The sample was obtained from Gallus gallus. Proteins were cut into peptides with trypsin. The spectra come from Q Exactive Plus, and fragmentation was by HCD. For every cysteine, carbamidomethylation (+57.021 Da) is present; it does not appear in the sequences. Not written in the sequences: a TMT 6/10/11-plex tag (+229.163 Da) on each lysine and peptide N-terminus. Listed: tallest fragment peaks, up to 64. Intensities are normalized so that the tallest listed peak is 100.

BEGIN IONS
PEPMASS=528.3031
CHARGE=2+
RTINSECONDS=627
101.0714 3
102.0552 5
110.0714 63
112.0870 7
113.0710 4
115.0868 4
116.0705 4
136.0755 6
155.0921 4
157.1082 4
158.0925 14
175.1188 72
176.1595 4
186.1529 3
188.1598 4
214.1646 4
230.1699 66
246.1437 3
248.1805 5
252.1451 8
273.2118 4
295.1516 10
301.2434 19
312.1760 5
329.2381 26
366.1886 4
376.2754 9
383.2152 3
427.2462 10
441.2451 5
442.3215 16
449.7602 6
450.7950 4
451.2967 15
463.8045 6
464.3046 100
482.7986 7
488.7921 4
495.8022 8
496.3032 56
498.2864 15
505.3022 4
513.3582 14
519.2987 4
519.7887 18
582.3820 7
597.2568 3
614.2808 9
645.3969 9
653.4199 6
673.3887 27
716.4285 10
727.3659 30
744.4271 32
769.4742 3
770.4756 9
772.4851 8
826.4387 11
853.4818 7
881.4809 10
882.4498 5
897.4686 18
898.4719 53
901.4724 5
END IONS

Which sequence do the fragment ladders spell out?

From precursor m/z 528.3031 and charge 2+, the neutral mass comes to 1054.592 Da.

y series, read from the C-terminus, starting from water plus a proton (19.018):
y1 175.1188: +156.1010 = R
y2 312.1760: +137.0572 = H
y3 383.2152: +71.0392 = A
y5 614.2808: +231.0656 = a gap that may be A + C(+57.02) (this step gives no order)
y6 727.3659: +113.0851 = L/I
Intact peptide (MH+) less the final y ion: 328.23 = V with the terminal +229.16

b ions: N-terminus first, starting mass one proton (1.007):
b1 329.2381: +328.2308 = V with the terminal +229.16
b2 442.3215: +113.0834 = L/I
b3 513.3582: +71.0367 = A
b4 673.3887: +160.0305 = C(+57.02)
b5 744.4271: +71.0384 = A
b6 881.4809: +137.0538 = H
Delta (MH+ - H2O - last b): 156.11 = R

VLACAHR, calculated mass 1054.591 Da, is the peptide that was matched. The ladders do not distinguish L from I.

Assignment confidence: 0.99
Fragment ions:
imm H	110.0714
imm R-NH3	112.0870
y1-H2O	157.1082
y1-NH3	158.0925
y1	175.1188
tag ion	230.1699
y2-NH3	295.1516
a1	301.2434
y2	312.1760
b1	329.2381
y3-NH3	366.1886
y3	383.2152
b6²⁺	441.2451
b2	442.3215
b3	513.3582
prec-H2O²⁺	519.2987
prec-NH3²⁺	519.7887
y5-NH3	597.2568
y5	614.2808
a4	645.3969
b4	673.3887
a5	716.4285
y6	727.3659
b5	744.4271
b6	881.4809